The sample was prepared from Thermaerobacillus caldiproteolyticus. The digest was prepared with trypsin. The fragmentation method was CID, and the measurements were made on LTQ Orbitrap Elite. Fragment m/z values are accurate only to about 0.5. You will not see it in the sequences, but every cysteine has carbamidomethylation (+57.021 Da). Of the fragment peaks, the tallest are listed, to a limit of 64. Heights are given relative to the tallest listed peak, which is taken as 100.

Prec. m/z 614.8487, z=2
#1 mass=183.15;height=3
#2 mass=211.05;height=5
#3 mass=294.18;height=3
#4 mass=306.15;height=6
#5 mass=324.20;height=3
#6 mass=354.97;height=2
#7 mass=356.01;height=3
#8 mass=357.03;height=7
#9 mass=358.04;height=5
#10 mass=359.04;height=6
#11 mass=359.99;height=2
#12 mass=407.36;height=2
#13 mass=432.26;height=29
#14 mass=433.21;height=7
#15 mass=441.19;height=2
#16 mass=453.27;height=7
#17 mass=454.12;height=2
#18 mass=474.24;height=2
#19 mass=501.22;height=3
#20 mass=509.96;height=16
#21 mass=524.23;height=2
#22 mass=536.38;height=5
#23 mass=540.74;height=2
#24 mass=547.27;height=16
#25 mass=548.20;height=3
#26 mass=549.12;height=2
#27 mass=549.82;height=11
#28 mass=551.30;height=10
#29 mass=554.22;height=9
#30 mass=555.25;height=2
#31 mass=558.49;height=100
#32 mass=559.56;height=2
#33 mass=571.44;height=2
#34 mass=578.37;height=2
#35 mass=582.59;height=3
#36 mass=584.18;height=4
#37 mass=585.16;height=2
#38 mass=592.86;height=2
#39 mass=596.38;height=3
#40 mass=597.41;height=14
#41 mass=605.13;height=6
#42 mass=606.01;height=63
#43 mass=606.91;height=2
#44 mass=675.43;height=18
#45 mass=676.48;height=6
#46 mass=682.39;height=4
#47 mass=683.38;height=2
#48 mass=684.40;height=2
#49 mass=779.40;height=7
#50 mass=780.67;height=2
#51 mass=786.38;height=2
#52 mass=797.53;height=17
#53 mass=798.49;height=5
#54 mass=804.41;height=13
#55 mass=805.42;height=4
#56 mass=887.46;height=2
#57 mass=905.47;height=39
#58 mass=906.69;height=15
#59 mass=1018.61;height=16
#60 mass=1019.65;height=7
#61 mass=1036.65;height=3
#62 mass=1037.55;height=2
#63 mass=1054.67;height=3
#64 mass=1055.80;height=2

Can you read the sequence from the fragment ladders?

Taking the precursor at m/z 614.8487 with its charge of 2+, we get a neutral mass of 1227.683 Da.

Here is the y series, read from the C-terminus and starting from water plus a proton (19.018):
y ion 432.26: +413.24 = a gap that this step does not resolve
y ion 547.27: +115.01 = D
y ion 675.43: +128.16 = K/Q
y ion 804.41: +128.98 = E
y ion 905.47: +101.06 = T
y ion 1018.61: +113.14 = L/I
Going from the last y ion to the whole peptide (MH+): 210.08 = a gap that could be L/I + P

b series, N-terminal residue first, counted from a proton (1.007):
b2 211.05: +210.04 = a gap that could be L/I + P
b3 324.20: +113.15 = L/I
b5 554.22: +230.02 = a gap that could be D + D, or E + T, or M + V
b6 682.39: +128.17 = K/Q
b7 797.53: +115.14 = D
b9 1054.67: +257.14 = a gap that could be A + W, or C(+57.02) + P, or E + K/Q, or R + T
Delta mass, final b ion to full peptide (MH+ minus water): 156.01 = R

These singly charged ions give only part of the sequence: <gap 210.04>LTE(K/Q)D<gap 257.14>R. Any L could be I.

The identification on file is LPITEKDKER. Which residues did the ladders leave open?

210.04 = LP (calculated 210.137)
257.14 = KE (calculated 257.138)
The whole peptide comes to 1227.682 Da, against 1227.683 measured.

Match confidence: 0.99
Interpreted peaks:
432.26,y_3
547.27,y_4
675.43,y_5
804.41,y_6
905.47,y_7
453.27,y_7^2+
1018.61,y_8
509.96,y_8^2+
558.49,y_9^2+
211.05,b_2
324.20,b_3
554.22,b_5
682.39,b_6
797.53,b_7
1054.67,b_9
786.38,y_6-H2O
887.46,y_7-H2O
306.15,b_3-H2O
407.36,b_4-H2O
536.38,b_5-H2O
779.40,b_7-H2O
1036.65,b_9-H2O
183.15,a_2
606.01,precursor-H2O^2+
433.21,y_3 13C
548.20,y_4 13C
555.25,b_5 13C
676.48,y_5 13C
683.38,b_6 13C
798.49,b_7 13C
805.42,y_6 13C
1019.65,y_8 13C
1055.80,b_9 13C